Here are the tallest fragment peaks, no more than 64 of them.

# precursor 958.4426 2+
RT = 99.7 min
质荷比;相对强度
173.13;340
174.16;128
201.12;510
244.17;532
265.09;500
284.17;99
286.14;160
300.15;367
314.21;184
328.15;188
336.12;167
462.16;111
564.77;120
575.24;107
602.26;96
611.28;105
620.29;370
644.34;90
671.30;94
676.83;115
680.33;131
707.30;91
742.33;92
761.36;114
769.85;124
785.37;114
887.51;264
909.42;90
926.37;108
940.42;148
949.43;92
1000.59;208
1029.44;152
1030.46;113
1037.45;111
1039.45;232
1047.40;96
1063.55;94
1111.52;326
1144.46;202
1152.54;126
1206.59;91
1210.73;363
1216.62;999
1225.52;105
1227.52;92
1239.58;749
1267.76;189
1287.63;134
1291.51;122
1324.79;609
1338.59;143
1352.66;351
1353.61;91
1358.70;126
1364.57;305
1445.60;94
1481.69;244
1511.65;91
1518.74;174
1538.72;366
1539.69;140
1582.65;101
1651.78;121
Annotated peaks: a_2 (173.13) | b_2 (201.12) | y_2 (265.09) | int. IEG (300.15) | b_3 (314.21) | b_12-H2O(2+) (611.28) | b_12(2+) (620.29) | b_13(2+) (676.83) | b_15-NH3(2+) (761.36) | b_15(2+) (769.85) | prec-H2O(2+) (949.43) | b_11 (1111.52) | b_12 (1239.58) | b_13 (1352.66) | b_14 (1481.69) | b_15 (1538.72) | b_16 (1651.78)
Leading candidate: TVLSANADHMAQIEGLMD, probable
Error: -5.7 ppm | Backbone bonds with an ion: 8 of 17 | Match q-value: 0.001 | Neutral mass: 1914.871 Da | Order taken from the database: T1-V2, S4-A11, M17-D18

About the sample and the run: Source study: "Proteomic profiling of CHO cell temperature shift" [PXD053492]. The sample originates from Cricetulus griseus. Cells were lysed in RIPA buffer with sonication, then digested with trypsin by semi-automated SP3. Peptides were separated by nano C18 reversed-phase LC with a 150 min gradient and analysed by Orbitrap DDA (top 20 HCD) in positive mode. Sample conditions: strain: CHO-K1 (monoclonal antibody producing); material: cells; medium: SFM-II; treatment: temperature shift to 31 °C. Proteolysis: trypsin. Fragment spectra were generated by HCD and measured on Orbitrap Eclipse.